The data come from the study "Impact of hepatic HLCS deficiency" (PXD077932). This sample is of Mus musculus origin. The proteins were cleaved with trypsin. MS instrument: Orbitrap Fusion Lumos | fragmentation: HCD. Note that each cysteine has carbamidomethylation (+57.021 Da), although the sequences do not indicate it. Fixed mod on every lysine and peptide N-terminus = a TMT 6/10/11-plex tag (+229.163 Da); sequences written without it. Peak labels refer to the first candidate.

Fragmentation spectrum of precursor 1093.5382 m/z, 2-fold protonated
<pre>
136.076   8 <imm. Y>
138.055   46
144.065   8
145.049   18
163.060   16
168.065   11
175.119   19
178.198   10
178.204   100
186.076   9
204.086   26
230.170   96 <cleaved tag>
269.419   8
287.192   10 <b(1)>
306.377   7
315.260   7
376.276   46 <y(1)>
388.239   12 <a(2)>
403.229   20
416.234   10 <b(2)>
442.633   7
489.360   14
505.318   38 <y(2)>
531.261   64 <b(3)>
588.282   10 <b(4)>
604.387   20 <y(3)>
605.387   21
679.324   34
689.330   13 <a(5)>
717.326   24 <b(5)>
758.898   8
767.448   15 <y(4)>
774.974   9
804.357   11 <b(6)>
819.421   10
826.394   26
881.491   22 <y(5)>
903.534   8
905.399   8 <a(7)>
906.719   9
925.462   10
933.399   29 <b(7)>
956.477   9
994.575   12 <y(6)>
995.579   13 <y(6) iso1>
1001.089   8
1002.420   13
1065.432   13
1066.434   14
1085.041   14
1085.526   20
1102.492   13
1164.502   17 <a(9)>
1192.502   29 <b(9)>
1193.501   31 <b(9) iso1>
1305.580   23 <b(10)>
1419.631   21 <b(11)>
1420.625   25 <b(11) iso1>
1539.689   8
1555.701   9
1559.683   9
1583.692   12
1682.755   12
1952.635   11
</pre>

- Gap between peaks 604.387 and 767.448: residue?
  Difference 163.061, in line with tyrosine (Y) (residue mass 163.063).

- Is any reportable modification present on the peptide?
  Nope.

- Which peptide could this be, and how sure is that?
  GEDGESECVINYVEK (confidence 99%)

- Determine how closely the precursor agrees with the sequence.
  The calculated m/z comes out at 1093.5380, for an error of +0.2 ppm.

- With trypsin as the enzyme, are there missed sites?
  No.